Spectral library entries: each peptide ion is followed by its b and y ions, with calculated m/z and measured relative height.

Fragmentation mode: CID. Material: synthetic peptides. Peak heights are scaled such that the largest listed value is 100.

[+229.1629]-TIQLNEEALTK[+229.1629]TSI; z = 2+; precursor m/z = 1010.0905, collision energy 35
331.218	29	b1
444.302	53	b2
546.329	1	y8^2
572.361	100	b3
667.872	2	y10^2
677.440	53	y4
685.445	53	b4
778.487	83	y5
788.443	1	y12^2
799.488	44	b5
850.503	86	b11^2
891.571	71	y6
901.027	86	b12^2
928.530	54	b6
944.543	64	b13^2
962.608	77	y7
1057.573	72	b7
1091.651	50	y8
1128.610	93	b8
1220.694	40	y9
1241.694	62	b9
1334.736	89	y10
1342.742	29	b10
1447.821	59	y11
1575.879	61	y12
1688.963	33	y13

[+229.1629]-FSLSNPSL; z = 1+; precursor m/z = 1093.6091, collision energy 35
377.239	6	b1
464.271	11	b2
577.355	17	b3
664.387	25	b4
717.378	2	y7
778.430	100	b5
875.482	8	b6
962.514	16	b7

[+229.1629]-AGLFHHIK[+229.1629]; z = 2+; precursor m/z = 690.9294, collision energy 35
301.207	10	b1
358.229	18	b2
376.276	92	y1
382.242	4	y4^2
446.753	8	b6^2
455.777	2	y5^2
471.313	46	b3
489.360	90	y2
503.295	3	b7^2
512.319	3	y6^2
540.829	13	y7^2
618.381	62	b4
626.419	100	y3
755.440	70	b5
763.478	58	y4
892.499	65	b6
910.546	33	y5
1005.583	41	b7
1023.630	12	y6
1080.652	15	y7

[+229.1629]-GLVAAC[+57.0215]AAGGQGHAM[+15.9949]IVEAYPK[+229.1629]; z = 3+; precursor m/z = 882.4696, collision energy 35
376.276	19	y1
400.276	7	b2
473.328	100	y2
499.344	11	b3
570.381	15	b4
636.392	33	y3
641.418	11	b5
690.356	67	b13^2
702.381	11	y10^2
707.429	37	y4
725.875	81	b14^2
730.892	7	y11^2
794.921	4	y12^2
799.392	85	b15^2
801.449	11	b6
823.432	30	y13^2
836.472	59	y5
851.943	15	y14^2
855.935	74	b16^2
872.486	11	b7
905.469	52	b17^2
935.540	56	y6
943.523	22	b8
969.990	63	b18^2
1000.545	11	b9
1002.995	4	y17^2
1005.509	74	b19^2
1038.514	7	y18^2
1048.624	26	y7
1057.566	7	b10
1074.032	7	y19^2
1087.040	59	b20^2
1123.567	11	y20^2
1185.625	22	b11
1195.659	19	y8
1242.646	19	b12
1266.697	15	y9

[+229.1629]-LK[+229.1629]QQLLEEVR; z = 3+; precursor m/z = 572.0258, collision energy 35
175.119	7	y1
274.187	33	y2
343.254	7	b1
350.760	10	b2^2
403.230	12	y3
414.789	13	b3^2
478.818	45	b4^2
507.783	1	y8^2
532.273	7	y4
535.360	43	b5^2
591.902	35	b6^2
645.357	13	y5
656.424	39	b7^2
686.411	19	y9^2
700.512	2	b2
720.945	100	b8^2
758.441	11	y6
770.479	23	b9^2
886.499	4	y7
1014.558	2	y8